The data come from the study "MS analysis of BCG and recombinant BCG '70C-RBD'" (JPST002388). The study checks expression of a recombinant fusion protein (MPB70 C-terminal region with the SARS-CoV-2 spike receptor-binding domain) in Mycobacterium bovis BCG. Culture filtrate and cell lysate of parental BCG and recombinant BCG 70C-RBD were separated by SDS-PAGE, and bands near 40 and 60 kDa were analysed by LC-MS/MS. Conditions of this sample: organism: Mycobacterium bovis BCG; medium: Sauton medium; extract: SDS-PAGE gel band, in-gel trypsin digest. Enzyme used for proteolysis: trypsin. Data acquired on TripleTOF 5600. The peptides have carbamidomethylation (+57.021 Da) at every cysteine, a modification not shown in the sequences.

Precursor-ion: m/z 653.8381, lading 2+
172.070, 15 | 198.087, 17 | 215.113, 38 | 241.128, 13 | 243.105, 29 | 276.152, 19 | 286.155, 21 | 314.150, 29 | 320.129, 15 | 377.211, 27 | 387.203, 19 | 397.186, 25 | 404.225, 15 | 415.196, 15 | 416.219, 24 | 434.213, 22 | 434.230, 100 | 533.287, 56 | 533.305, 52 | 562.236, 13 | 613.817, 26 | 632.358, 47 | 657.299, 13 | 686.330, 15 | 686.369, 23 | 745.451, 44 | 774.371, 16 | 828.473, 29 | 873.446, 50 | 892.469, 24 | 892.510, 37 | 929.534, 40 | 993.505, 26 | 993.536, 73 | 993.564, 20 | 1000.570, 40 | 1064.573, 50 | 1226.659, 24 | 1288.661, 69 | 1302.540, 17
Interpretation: GGGAATM(ox)LVVGTEK [99%]
Formula: C54H95N15O20S
Precursor error: +1.4 ppm
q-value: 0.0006
Order not shown by the fragments: G11-T12, E13-K14
Labelled peaks: b3 (172.070) | a4 (215.113) | b4 (243.105) | y2 (276.152) | b5 (314.150) | internal ATM(ox) (320.129) | b6-H2O (397.186) | b6 (415.196) | y4-H2O (416.219) | y4 (434.230) | y5 (533.287) | b7 (562.236) | y6 (632.358) | b8-H2O (657.299) | y7 (745.451) | b9 (774.371) | y8-CH4SO (828.473) | b10 (873.446) | y8 (892.469) | y9 (993.536) | y10-CH4SO (1000.570) | y10 (1064.573)